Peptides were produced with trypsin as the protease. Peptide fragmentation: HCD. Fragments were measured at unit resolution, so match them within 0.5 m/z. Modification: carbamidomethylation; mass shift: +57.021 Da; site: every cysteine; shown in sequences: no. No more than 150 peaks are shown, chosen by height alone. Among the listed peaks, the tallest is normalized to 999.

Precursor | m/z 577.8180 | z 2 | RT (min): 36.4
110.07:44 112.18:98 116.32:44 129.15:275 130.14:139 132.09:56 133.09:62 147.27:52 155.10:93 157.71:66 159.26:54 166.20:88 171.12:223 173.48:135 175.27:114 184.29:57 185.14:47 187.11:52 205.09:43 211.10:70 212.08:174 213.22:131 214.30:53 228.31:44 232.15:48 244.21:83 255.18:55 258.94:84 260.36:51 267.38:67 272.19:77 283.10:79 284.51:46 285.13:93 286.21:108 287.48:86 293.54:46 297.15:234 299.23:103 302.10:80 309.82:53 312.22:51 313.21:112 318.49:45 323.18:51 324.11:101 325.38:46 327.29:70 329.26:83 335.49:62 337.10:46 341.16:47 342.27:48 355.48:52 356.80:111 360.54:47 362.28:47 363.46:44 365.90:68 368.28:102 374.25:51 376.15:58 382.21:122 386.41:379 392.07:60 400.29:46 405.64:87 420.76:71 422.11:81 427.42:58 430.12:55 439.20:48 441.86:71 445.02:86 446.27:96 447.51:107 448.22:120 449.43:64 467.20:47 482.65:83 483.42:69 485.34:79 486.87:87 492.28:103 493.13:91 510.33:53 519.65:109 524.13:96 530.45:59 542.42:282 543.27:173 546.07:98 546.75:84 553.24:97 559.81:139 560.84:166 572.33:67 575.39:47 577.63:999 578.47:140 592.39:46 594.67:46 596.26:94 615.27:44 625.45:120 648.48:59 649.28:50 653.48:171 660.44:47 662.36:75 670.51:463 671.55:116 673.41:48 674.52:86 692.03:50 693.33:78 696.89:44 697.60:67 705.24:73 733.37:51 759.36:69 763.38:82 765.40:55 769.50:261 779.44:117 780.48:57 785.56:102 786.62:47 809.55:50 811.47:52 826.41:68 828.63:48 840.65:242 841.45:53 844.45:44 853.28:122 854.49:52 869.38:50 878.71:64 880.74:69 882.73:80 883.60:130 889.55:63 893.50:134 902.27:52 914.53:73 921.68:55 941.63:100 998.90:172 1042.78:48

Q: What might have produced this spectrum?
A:
  GVGTAVQGVGGPR, 99%

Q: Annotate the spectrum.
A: y1 (175.27) | y3 (329.26) | y4 (386.41) | y6 (542.42) | y7 (670.51) | y8 (769.50) | y9 (840.65) | y10 (941.63) | b3 (214.30) | b11 (883.60) | b10-NH3 (809.55) | a2 (129.15) | b5-H2O or y4-H2O (368.28) | b8-NH3 or y7-NH3 (653.48) | y7 iso1 (671.55)